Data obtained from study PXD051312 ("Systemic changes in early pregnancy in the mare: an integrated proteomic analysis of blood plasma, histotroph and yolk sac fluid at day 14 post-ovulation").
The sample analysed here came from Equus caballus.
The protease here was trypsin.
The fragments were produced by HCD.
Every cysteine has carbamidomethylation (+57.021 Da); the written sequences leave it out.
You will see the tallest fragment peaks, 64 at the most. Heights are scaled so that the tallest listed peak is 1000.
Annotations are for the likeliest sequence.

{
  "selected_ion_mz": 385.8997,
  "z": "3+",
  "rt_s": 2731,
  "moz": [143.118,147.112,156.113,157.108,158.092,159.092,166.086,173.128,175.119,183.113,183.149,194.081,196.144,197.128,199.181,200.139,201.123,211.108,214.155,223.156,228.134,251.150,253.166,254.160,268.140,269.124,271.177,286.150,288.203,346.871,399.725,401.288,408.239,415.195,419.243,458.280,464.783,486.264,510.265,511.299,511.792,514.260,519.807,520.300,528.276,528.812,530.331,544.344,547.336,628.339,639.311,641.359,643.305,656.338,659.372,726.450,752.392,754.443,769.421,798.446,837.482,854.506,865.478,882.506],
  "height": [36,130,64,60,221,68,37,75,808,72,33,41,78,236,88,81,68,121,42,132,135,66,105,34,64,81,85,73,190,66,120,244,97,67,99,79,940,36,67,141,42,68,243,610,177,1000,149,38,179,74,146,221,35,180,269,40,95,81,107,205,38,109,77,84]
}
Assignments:
* 157.108 = y(1)-H2O
* 158.092 = y(1)-NH3
* 175.119 = y(1)
* 200.139 = a(2)
* 211.108 = b(2)-NH3
* 228.134 = b(2)
* 268.140 = internal RE-H2O
* 271.177 = y(2)-NH3
* 286.150 = internal RE
* 288.203 = y(2)
* 399.725 = y(6)-NH3 2+
* 401.288 = y(3)
* 408.239 = y(6) 2+
* 415.195 = internal REE
* 464.783 = y(7) 2+
* 519.807 = y(8)-H2O 2+
* 520.300 = y(8)-NH3 2+
* 528.276 = internal IREE
* 528.812 = y(8) 2+
* 530.331 = y(4)
* 641.359 = y(5)-H2O
* 659.372 = y(5)
* 798.446 = y(6)-NH3
Sequences that fit:
  VQIREELLR: 0.99
Molecular formula: C50H90N16O15 | Monoisotopic mass: 1154.6772 Da | Cleavages seen: 8 of 8 | Species: Equus caballus | Measured neutral mass: 1154.677 Da | Specificity: one end was not made by the enzyme